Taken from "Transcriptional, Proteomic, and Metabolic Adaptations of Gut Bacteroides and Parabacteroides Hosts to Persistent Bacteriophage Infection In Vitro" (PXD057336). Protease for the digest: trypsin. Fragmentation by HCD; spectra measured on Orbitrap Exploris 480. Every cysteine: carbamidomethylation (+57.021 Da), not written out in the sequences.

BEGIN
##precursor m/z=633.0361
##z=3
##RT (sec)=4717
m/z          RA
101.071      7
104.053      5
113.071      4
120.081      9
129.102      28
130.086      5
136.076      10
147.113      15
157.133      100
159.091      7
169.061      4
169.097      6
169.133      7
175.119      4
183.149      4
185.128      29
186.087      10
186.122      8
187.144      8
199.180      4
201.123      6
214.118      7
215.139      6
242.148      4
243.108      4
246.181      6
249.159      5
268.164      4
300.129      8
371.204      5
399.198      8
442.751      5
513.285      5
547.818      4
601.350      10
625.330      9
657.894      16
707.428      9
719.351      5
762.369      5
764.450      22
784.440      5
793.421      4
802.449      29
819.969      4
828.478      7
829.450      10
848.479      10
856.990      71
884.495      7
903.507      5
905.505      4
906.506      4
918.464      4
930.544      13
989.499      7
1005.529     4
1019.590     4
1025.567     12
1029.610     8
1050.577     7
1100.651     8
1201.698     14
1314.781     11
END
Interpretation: AIGQNVLTAVKPSQLMVK
P(correct): 50%
Also possible: ALGQNVLTAVKPSQLMVK, 50%
Observed mass: 1896.086 Da
Fragment ions (best match): [(101.071, "immonium Q"), (104.053, "immonium M"), (129.102, "y1-H2O"), (130.086, "y1-NH3"), (147.113, "y1"), (157.133, "a2"), (185.128, "b2"), (186.087, "GQ internal"), (186.122, "NV-CO internal"), (187.144, "LT-CO internal"), (214.118, "NV internal"), (215.139, "LT internal"), (242.148, "b3"), (243.108, "QN internal"), (246.181, "y2"), (300.129, "GQN internal"), (399.198, "GQNV internal"), (601.350, "y11²⁺"), (657.894, "y12²⁺"), (707.428, "y13²⁺"), (764.450, "y14²⁺"), (784.440, "y7-H2O"), (802.449, "y7"), (819.969, "y15-NH3²⁺"), (828.478, "y15²⁺"), (848.479, "y16-NH3²⁺"), (856.990, "y16²⁺"), (930.544, "y8"), (1029.610, "y9"), (1100.651, "y10"), (1201.698, "y11"), (1314.781, "y12")]